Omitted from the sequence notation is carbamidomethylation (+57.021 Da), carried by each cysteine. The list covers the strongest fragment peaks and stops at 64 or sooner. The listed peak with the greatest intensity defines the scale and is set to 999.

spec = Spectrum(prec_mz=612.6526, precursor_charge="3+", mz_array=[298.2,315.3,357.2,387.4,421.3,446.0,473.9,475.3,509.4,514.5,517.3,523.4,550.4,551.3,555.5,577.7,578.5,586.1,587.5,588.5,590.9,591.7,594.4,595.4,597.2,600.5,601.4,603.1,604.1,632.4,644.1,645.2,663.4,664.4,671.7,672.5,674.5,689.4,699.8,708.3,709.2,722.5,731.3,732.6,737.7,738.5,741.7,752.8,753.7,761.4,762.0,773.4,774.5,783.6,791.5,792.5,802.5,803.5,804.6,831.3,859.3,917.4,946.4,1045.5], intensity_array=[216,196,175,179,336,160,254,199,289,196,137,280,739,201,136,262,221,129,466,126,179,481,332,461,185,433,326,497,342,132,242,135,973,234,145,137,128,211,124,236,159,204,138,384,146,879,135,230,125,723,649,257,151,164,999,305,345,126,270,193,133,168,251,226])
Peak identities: 421.3 y3 +FVR, 550.4 y4 +E, 663.4 y5 +L, 791.5 y6 +Q, 446.0 y7^2 +V, 761.4 y13^2, 315.3 b2 +WK, 946.4 b8, 473.9 b8^2, 1045.5 b9 +V, 523.4 b9^2, 587.5 b10^2 +Q, 644.1 b11^2 +L, 298.2 b2-NH3, 514.5 b9-H2O^2, 831.3 b14^2 or b7, 551.3 y4 13C, 664.4 y5 13C, 792.5 y6 13C
Interpretation: WKPFSGQDVQLEFVR
Posterior probability: 99%
Next best: none found
Modified residues: none
Formula: C86H126N22O23
Calculated monoisotopic mass: 1834.9366 Da
Precursor mass error: -0.4 ppm
Intensity explained: 40%
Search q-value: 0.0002
Measured neutral mass: 1834.936 Da
Residues the ladder does not order: W1-K2, P3-D8, F13-R15

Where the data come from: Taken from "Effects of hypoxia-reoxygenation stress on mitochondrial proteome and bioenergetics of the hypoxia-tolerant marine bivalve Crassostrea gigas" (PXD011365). The sample was prepared from Magallana gigas. Enzyme used for proteolysis: trypsin. Fragments were measured at unit resolution, so match them within 0.5 m/z.